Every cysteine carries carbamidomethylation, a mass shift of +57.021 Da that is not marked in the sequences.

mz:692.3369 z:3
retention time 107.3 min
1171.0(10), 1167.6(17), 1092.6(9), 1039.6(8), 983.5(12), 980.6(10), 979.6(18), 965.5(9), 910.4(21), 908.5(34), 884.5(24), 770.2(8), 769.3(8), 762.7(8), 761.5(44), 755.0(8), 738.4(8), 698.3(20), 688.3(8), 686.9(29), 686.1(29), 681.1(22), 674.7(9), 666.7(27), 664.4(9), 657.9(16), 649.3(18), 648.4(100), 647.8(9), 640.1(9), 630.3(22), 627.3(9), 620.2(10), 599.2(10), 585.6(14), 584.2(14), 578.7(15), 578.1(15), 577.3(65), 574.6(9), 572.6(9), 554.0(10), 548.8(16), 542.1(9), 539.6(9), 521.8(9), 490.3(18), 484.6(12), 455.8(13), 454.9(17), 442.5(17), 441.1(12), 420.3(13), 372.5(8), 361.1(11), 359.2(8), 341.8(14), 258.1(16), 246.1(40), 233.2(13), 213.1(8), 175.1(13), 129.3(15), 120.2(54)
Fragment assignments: [(648.4, "y6"), (577.3, "y5"), (120.2, "imm F"), (761.5, "y7"), (246.1, "y2"), (908.5, "y8"), (884.5, "b9"), (630.3, "y6-18"), (698.3, "b7"), (649.3, "y6 isotope"), (979.6, "y9"), (490.3, "y4"), (1167.6, "b12"), (454.9, "y8^2"), (548.8, "b11^2"), (657.9, "b13^2"), (258.1, "b3"), (578.1, "y5 isotope"), (129.3, "b2"), (584.2, "b12^2"), (175.1, "y1"), (983.5, "b10"), (361.1, "y3"), (599.2, "b6"), (980.6, "y9 isotope"), (1092.6, "y10"), (769.3, "b8")]
What it could be:
  GAEPDEVADVIAFLASEDAR (very strong)
Molecular formula: C89H139N23O34
Precursor error: +1.6 ppm
Bond coverage: 16 of 19
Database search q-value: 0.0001
Protein: SDR family oxidoreductase (KEC54_07635, A0AAX3WIL1)
Location: 212-231
Protein's organism: Methylorubrum extorquens
Observed mass: 2073.989 Da
Order not fixed by the main ion series: G1-A2, P4-E6

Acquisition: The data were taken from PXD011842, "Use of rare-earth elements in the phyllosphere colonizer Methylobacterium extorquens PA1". The biological source of the sample is Methylorubrum extorquens PA1. Digested with trypsin. The measurements used Orbitrap Fusion as the mass spectrometer and HCD for fragmentation. Expect fragment mass errors of up to 0.5 m/z.